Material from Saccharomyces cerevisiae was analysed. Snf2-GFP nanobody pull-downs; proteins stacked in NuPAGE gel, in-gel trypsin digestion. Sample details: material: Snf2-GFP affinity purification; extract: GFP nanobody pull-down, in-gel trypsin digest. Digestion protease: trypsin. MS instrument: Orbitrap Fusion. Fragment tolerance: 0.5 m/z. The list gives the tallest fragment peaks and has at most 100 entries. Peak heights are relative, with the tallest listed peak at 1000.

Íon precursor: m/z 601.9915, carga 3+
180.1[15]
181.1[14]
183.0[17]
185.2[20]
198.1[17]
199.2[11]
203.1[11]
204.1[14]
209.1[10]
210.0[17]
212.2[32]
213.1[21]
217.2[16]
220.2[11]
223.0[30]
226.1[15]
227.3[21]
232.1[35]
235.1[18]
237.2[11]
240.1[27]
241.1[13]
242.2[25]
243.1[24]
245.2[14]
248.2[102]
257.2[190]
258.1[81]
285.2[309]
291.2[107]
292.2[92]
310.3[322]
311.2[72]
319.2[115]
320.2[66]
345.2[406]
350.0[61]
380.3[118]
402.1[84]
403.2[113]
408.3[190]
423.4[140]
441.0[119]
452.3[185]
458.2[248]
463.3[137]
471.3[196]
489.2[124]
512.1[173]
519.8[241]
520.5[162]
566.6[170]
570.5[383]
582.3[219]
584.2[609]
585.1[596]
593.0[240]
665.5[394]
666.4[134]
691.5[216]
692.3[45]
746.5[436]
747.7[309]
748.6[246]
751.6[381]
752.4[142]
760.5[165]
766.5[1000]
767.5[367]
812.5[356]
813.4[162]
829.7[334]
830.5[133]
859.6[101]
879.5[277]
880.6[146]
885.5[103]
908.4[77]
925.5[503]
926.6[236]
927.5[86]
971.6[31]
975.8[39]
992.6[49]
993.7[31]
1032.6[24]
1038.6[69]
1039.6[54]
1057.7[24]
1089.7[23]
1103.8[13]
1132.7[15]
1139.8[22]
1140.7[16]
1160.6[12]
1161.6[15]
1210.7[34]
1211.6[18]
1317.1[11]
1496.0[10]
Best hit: (cam)-NINVQDALLTNQLYK
Est. probability: 65%
Other contenders: none found
Measured neutral mass: 1802.953 Da
Peak labels: 310.3 = y2 | 423.4 = y3 | 212.2 = y3++ | 665.5 = y5 | 766.5 = y6 | 879.5 = y7 | 992.6 = y8 | 760.5 = y13++ | 285.2 = b2 | 812.5 = b7 | 925.5 = b8 | 463.3 = b8++ | 1038.6 = b9 | 519.8 = b9++ | 1139.8 = b10 | 570.5 = b10++ | 691.5 = b12++ | 829.7 = b14++ | 751.6 = y13-H2O++ | 908.4 = b8-NH3 | 257.2 = a2 | 666.4 = y5 isotope | 767.5 = y6 isotope | 813.4 = b7 isotope | 880.6 = y7 isotope | 926.6 = b8 isotope | 993.7 = y8 isotope | 1039.6 = b9 isotope | 1140.7 = b10 isotope